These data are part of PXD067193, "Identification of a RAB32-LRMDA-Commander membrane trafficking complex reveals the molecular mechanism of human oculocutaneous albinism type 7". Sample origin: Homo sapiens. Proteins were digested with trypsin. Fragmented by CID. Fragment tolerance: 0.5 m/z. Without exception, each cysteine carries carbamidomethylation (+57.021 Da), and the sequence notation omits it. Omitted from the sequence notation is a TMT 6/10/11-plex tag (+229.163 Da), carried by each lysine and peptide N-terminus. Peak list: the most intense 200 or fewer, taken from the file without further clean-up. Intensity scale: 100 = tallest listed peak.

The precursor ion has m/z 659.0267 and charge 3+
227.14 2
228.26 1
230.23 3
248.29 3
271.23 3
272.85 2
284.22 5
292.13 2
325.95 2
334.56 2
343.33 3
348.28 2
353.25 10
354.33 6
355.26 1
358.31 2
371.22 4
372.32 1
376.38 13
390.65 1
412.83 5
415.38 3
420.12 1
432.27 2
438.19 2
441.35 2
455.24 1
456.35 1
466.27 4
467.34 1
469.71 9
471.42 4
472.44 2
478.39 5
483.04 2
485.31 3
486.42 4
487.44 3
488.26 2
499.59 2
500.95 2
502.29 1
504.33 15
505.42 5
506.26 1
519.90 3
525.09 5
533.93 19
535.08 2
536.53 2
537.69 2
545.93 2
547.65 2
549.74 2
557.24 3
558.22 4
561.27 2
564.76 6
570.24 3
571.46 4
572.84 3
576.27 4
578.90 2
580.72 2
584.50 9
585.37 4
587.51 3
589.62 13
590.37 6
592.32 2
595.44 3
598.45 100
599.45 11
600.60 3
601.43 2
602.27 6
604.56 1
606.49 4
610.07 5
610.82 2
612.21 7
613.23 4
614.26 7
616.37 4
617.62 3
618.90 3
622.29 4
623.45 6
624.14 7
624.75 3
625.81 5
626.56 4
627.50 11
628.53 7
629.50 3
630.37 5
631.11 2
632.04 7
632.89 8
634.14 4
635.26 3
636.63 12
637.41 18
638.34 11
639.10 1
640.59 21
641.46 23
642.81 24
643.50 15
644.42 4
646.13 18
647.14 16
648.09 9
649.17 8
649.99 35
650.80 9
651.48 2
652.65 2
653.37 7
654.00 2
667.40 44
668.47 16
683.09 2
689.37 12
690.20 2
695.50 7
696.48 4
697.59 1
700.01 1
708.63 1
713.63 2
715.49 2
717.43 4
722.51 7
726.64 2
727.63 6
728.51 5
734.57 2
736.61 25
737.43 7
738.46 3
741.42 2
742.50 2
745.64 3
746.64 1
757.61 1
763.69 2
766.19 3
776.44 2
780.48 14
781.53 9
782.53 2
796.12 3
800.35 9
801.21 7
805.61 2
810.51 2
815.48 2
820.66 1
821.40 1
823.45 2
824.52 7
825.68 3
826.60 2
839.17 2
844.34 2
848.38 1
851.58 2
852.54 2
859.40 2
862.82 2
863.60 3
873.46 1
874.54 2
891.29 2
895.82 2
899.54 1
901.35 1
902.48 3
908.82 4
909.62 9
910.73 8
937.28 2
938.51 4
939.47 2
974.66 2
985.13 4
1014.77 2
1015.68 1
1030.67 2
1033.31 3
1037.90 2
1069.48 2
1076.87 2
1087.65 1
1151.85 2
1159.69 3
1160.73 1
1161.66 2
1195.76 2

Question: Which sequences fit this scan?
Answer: LQSHENQEIYQK
Assignment confidence: 99%
Other possibilities: none found

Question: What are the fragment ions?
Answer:
376.38 → y1
504.33 → y2
667.40 → y3
780.48 → y4
909.62 → y5
343.33 → b1
695.50 → b4
824.52 → b5
938.51 → b6
469.71 → b6 2+
533.93 → b7 2+
598.45 → b8 2+
736.61 → b10 2+
800.35 → b11 2+
505.42 → y2 isotope
668.47 → y3 isotope
696.48 → b4 isotope
781.53 → y4 isotope
825.68 → b5 isotope
939.47 → b6 isotope

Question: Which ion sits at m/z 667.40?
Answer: Peak m/z 667.40 -> y3: the last 3 residues (YQK), charge 1+.